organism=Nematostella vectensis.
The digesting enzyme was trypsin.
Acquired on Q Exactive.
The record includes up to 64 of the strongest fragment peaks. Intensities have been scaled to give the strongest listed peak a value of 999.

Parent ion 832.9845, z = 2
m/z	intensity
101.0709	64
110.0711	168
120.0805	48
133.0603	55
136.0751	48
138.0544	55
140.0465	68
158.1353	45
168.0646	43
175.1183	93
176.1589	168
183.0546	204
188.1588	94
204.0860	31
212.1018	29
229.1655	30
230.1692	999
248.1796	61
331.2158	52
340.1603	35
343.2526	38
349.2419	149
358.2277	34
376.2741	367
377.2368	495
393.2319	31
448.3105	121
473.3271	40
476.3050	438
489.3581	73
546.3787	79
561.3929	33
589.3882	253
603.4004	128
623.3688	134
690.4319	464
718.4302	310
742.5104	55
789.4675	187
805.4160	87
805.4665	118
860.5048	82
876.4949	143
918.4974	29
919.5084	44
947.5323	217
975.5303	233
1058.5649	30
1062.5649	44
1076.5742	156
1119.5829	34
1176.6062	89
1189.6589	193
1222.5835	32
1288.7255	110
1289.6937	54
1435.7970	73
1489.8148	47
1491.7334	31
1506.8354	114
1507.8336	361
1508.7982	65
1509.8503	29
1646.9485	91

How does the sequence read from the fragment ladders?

For precursor m/z 832.9845 and charge 2+: neutral mass 1663.954 Da.

From the C-terminus, the y series, with water plus one proton (19.018) as its origin:
y1 376.2741: +357.2563 = K(+229.16)
y2 489.3581: +113.0840 = L/I
y3 546.3787: +57.0206 = G
y4 603.4004: +57.0217 = G
y5 690.4319: +87.0315 = S
y(n) 876.4949: +186.0630 = possibly W, or A + D, or E + G (order not shown)
y(n) 947.5323: +71.0374 = A
y(n) 1076.5742: +129.0419 = E
y(n) 1189.6589: +113.0847 = L/I
y(n) 1288.7255: +99.0666 = V
From the last y ion to the whole peptide (MH+): 376.24 = F with the terminal +229.16

Reading from the N-terminal end, the b series starts at a proton (1.007):
b1 377.2368: +376.2295 = F with the terminal +229.16
b2 476.3050: +99.0682 = V
b3 589.3882: +113.0832 = L/I
b4 718.4302: +129.0420 = E
b5 789.4675: +71.0373 = A
b6 860.5048: +71.0373 = A
b7 975.5303: +115.0255 = D
b8 1062.5649: +87.0346 = S
b9 1119.5829: +57.0180 = G
b10 1176.6062: +57.0233 = G
b11 1289.6937: +113.0875 = L/I
Difference between MH+ less water and the last b ion: 357.26 = K(+229.16)

Peptide matched to the spectrum: (tmt)-FVLEAADSGGLK(tmt), computed mass 1663.955 Da. Caveat: nothing in these steps tells L from I.

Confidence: 0.99
Annotated peaks: {"y1+": 376.2741, "y2+": 489.3581, "y3+": 546.3787, "y4+": 603.4004, "y5+": 690.4319, "y7+": 876.4949, "y8+": 947.5323, "y9+": 1076.5742, "y10+": 1189.6589, "y11+": 1288.7255, "b1+": 377.2368, "b2+": 476.3050, "b3+": 589.3882, "b4+": 718.4302, "b5+": 789.4675, "b6+": 860.5048, "b7+": 975.5303, "b8+": 1062.5649, "b9+": 1119.5829, "b10+": 1176.6062, "b11+": 1289.6937, "y9-H2O+": 1058.5649, "a1+": 349.2419, "a2+": 448.3105, "a3+": 561.3929, "immonium F": 120.0805, "whole tag": 230.1692}